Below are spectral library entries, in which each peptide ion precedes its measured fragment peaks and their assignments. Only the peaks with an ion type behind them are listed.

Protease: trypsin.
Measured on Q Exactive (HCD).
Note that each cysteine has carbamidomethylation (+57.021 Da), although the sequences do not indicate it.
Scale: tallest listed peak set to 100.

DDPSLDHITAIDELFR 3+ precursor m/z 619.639
mz:964.5087 | h:100.0 | id:y8
mz:679.3403 | h:97.6 | id:y5
mz:813.9274 | h:90.3 | id:y14²⁺
mz:765.3953 | h:57.6 | id:y13²⁺
mz:550.2619 | h:57.2 | id:internal PSLDH
mz:863.4630 | h:50.4 | id:y7
mz:203.0659 | h:49.7 | id:a2
mz:564.3137 | h:43.8 | id:y4
mz:792.4255 | h:41.1 | id:y6
mz:231.0608 | h:37.1 | id:b2
mz:175.1189 | h:35.3 | id:y1
mz:542.9545 | h:32.2 | id:y14³⁺
mz:435.2735 | h:23.0 | id:y3
mz:1077.5966 | h:20.6 | id:y9
mz:663.3448 | h:20.2 | id:internal PSLDHI
mz:413.2023 | h:13.8 | id:internal DPSL
mz:322.1833 | h:12.6 | id:y2
mz:366.1778 | h:11.6 | id:internal LDH
Conf.: near certain